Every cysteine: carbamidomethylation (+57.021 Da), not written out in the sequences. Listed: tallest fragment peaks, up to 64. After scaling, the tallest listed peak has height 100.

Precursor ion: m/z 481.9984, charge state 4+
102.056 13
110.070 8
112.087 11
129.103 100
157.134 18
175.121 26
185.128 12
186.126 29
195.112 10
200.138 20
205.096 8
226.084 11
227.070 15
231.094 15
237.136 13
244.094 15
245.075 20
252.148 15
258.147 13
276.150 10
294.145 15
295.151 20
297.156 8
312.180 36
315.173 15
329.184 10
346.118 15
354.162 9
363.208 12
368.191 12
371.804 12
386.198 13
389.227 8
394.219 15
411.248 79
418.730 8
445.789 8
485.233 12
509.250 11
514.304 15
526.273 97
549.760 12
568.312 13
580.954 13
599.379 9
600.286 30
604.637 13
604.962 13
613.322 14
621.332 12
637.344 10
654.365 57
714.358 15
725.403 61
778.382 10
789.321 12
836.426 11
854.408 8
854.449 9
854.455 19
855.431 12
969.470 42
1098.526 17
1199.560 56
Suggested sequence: LAGKENITEDEAKDVHR
P(correct): 99%
Error: -0.3 ppm | Cleavages seen: 14 of 16 | From protein: BRO1 domain-containing protein BROX (BROX, G1TBI4) | Location: 164-180 | Taxon: Oryctolagus cuniculus | Observed mass: 1923.964 Da | Order taken from the database: G3-K4, E5-N6
Assigned peaks:
ion	m/z
imm. E	102.06
imm. H	110.07
imm. R-NH3	112.09
a2+	157.13
y1+	175.12
b2+	185.13
int(AK)	200.14
int(EN-H2O)	226.08
int(VH)	237.14
int(EN)	244.09
int(ED)	245.08
int(KE)	258.15
y2-NH3+	295.15
y2+	312.18
int(NIT)	329.18
y6++	363.21
y3-NH3+	394.22
y3+	411.25
y7-H2O++	418.73
y8++	485.23
y4-NH3+	509.25
y4+	526.27
y9++	549.76
y15+++	580.95
y10++	600.29
y16+++	604.64
b6+	613.32
y5-NH3+	637.34
y5+	654.37
y6+	725.40
y13++	778.38
y7-H2O+	836.43
y7+	854.45
y8+	969.47
y9+	1098.53
y10+	1199.56

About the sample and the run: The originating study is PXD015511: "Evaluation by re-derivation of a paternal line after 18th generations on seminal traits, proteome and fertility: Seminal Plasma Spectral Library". Source species: Oryctolagus cuniculus. The study asks whether 18 generations of selection for daily weight gain in a paternal rabbit line changed semen traits, the seminal plasma and sperm proteome, and fertility, by comparing two groups re-derived from vitrified embryos. These runs form a spectral library: a pool of seminal plasma from both groups, split into gel slices and run in data-dependent mode to support later SWATH quantification. The peptides result from digestion with trypsin. Source instrument: TripleTOF 5600.